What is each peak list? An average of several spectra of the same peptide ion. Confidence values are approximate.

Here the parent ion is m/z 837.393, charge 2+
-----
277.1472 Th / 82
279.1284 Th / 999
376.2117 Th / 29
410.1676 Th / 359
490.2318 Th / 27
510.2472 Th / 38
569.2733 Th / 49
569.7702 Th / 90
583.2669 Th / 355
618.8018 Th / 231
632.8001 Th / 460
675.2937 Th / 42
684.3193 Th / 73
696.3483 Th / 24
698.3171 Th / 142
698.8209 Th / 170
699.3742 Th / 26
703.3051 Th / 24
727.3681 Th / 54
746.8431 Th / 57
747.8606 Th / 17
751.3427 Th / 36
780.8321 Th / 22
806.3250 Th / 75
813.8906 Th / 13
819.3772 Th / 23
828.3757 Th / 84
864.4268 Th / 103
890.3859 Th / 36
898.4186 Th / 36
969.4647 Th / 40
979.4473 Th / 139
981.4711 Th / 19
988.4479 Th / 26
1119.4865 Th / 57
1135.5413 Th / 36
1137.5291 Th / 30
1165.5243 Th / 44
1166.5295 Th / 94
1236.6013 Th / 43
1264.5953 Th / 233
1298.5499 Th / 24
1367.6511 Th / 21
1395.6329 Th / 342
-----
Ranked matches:
#1 LYVVDHHDWVMPY - high, 99%
Calculated mass: 1672.7708 Da
Cleavages seen: 10 of 12
Ion assignments:
279.1284	y2
632.8001	b10++
410.1676	y3
583.2669	b9++
1395.6329	b11
1264.5953	b10
698.8209	b11++ isotope
698.3171	b11++
979.4473	b8
864.4268	b7
828.3757	parent-H2O++
277.1472	b2
746.8431	b12++
727.3681	b6
1165.5243	b9
1236.6013	a10
1137.5291	a9
376.2117	b3
490.2318	b8++
699.3742	a6
1298.5499	y10
780.8321	y12++
1367.6511	a11

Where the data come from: The sample derives from Zea mays. Fragmentation: CID.